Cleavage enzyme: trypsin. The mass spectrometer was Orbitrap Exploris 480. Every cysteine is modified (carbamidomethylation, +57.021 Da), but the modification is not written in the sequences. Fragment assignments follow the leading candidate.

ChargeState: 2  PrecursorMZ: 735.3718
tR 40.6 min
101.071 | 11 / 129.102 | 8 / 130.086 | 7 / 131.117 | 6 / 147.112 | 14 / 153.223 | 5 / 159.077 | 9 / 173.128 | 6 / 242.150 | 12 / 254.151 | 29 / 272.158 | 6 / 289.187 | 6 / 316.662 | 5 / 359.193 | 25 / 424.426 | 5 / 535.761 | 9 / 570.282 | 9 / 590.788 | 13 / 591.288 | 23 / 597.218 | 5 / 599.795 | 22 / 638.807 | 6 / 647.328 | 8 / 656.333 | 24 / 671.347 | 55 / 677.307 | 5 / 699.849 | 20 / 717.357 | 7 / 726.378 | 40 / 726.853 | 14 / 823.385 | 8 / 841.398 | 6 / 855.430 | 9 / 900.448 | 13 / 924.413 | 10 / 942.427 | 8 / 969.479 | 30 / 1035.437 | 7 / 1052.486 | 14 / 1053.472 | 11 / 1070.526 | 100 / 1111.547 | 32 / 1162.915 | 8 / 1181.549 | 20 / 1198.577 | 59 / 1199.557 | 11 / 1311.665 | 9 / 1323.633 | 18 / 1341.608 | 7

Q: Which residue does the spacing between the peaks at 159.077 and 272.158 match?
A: Observed 113.081, residue mass 113.084, matched to leucine or isoleucine (L/I).

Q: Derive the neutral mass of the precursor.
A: That works out to 1468.729 Da: (m/z − 1.00728) × 2.

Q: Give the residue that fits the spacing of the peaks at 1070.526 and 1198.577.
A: A residue mass of 128.059, that of glutamine (Q), matches the observed gap of 128.051.

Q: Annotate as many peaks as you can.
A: 101.071: imm Q, 129.102: y1-H2O, 130.086: y1-NH3, 147.112: y1, 159.077: b2, 242.150: internal-IQ, 254.151: b3-H2O, 272.158: b3, 359.193: y3, 535.761: y9²⁺, 570.282: y5, 590.788: y10-H2O²⁺, 591.288: y10-NH3²⁺, 599.795: y10²⁺, 647.328: y11-H2O²⁺, 656.333: y11²⁺, 699.849: y12²⁺, 726.378: y6, 726.853: parent-NH3²⁺, 855.430: y7, 900.448: b8, 969.479: y8, 1070.526: y9, 1111.547: b10, 1181.549: y10-NH3, 1198.577: y10, 1311.665: y11, 1323.633: b12

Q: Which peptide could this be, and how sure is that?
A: ASIQTNERPNPDK - 99%

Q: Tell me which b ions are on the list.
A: b2, b3, b8, b10 and b12.

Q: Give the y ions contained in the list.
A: y1, y3, y5, y6, y7, y8, y9, y10, y11 and y12.

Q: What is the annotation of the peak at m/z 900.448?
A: The peak at m/z 900.448 is assigned to b8, which represents the first 8 residues (ASIQTNER), charge 1+.